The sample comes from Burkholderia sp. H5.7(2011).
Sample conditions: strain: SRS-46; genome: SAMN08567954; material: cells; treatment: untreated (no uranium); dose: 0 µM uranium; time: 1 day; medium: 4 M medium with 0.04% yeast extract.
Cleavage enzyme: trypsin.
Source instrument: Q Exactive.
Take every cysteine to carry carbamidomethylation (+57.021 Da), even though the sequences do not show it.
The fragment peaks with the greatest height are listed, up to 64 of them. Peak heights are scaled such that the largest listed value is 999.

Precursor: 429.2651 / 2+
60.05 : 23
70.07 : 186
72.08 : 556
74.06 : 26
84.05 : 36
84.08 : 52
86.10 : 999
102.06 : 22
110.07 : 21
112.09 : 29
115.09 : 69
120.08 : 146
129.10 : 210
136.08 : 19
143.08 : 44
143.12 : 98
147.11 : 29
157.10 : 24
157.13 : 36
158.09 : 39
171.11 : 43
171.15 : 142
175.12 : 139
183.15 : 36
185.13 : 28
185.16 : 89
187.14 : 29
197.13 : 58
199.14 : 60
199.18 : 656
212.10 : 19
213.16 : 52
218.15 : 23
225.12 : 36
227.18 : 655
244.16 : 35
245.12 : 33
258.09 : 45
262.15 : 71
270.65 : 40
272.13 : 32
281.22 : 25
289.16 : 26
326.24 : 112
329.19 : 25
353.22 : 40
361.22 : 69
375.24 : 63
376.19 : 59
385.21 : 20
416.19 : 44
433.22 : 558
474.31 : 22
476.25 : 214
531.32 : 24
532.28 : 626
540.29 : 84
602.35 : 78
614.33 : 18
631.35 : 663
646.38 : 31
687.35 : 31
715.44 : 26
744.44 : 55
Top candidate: LLVVGSGGR
Reliability: secure, 99%
Molecular formula: C37H68N12O11
Calculated mass: 856.5131 Da
Mass error: +3.0 ppm
Explained intensity: 74%
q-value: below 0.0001
Measured neutral mass: 856.516 Da
Peak assignments: 175.12 [y(1)], 289.16 [y(3)], 376.19 [y(4)], 433.22 [y(5)], 532.28 [y(6)], 631.35 [y(7)], 744.44 [y(8)], 227.18 [b(2)], 326.24 [b(3)], 158.09 [y(1)-NH3], 416.19 [y(5)-NH3], 614.33 [y(7)-NH3], 199.18 [a(2)], 129.10 [int. VG-CO], 157.10 [int. VG], 171.15 [int. VV-CO], 185.16 [int. LV-CO], 199.14 [int. VV], 213.16 [int. LV], 60.05 [imm. S], 72.08 [imm. V], 86.10 [imm. L/I], 112.09 [imm. R-NH3]